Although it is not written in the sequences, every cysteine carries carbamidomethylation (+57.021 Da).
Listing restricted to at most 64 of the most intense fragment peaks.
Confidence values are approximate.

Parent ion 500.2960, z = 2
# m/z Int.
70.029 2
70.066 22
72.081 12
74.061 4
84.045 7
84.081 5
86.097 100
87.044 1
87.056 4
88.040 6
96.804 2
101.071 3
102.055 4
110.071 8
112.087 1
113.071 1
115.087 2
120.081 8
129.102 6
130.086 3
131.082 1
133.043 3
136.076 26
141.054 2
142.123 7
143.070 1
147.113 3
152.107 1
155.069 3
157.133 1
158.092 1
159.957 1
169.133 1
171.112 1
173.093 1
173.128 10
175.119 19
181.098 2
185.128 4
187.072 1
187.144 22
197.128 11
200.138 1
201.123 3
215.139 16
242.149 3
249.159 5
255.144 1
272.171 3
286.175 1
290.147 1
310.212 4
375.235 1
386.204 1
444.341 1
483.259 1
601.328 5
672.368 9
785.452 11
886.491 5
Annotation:
| m/z | ion |
|---|---|
| 175.12 | y1+ +R |
| 290.15 | y2+ +D |
| 601.33 | y5+ +TPL |
| 672.37 | y6+ +A |
| 785.45 | y7+ +L |
| 886.49 | y8+ +T |
| 215.14 | b2+ +IT |
| 158.09 | y1-NH3+ |
| 386.20 | y3-NH3+ |
| 483.26 | y4-NH3+ |
| 197.13 | b2-H2O+ |
| 310.21 | b3-H2O+ |
| 187.14 | a2+ |
| 157.13 | int. LA-CO |
| 173.09 | int. AT |
| 185.13 | int. LA |
| 286.18 | int. TLA |
| 70.07 | imm. P |
| 74.06 | imm. T |
| 86.10 | imm. L/I |
| 88.04 | imm. D |
| 112.09 | imm. R-NH3 |
Assignment: ITLATPLDR
ID confidence: 99%
Calculated mass: 998.5760 Da | Intensity explained: 62% | Cleavages seen: 6 of 8 | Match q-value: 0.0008 | Species: Homo sapiens | Observed mass: 998.577 Da | Residues the ladder does not order: T5-L7

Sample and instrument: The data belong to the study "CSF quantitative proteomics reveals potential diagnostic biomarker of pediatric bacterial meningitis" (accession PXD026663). Organism: Homo sapiens. Label-free proteomics of cerebrospinal fluid from children with bacterial meningitis, viral meningitis and non-infected hospital controls. The aim is to find proteins that distinguish bacterial meningitis from the other groups as diagnostic biomarkers. Recorded for this sample: material: cerebrospinal fluid. Proteolytic enzyme: trypsin. What were the spectra measured on? Q Exactive. These are deconvoluted peaks, so an ion of higher charge, the precursor included, can appear at its 1+ m/z.